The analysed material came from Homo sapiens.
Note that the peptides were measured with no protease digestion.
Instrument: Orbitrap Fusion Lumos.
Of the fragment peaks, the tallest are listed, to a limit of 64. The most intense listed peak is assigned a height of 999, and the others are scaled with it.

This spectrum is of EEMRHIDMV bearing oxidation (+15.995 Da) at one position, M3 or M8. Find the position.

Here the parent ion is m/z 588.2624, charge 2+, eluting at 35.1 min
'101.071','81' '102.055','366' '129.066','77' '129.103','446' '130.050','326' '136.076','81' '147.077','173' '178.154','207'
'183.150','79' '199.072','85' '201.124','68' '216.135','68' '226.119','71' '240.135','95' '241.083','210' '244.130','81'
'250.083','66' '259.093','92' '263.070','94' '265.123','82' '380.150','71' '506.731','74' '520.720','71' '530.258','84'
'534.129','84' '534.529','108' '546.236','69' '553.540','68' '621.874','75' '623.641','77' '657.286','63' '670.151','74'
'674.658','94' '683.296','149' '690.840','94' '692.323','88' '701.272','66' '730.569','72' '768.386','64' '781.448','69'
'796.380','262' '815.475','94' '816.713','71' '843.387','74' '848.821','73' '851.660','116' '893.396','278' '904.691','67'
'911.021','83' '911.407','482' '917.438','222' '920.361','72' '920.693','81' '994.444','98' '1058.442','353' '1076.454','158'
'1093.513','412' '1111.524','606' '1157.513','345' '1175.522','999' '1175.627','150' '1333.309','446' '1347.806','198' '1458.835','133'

Placement on M8 fits b5 at 683.296, b6 at 796.380 and b7 at 911.407; placement on M3 does not. M8 carries the modification: EEMRHIDM(ox)V.

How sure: very strong
Identified fragments:
* 265.123 = y2 +M(ox)V
* 380.150 = y3 +D
* 917.438 = y7
* 259.093 = b2 +EE
* 546.236 = b4 +MR
* 683.296 = b5 +H
* 796.380 = b6 +I
* 911.407 = b7 +D
* 1058.442 = b8 +M(ox)
* 201.124 = y2-64
* 768.386 = y6-18
* 241.083 = b2-18
* 893.396 = b7-18
* 994.444 = b8-64
* 520.720 = b8-18^2+
* 102.055 = a1
* 1175.522 = p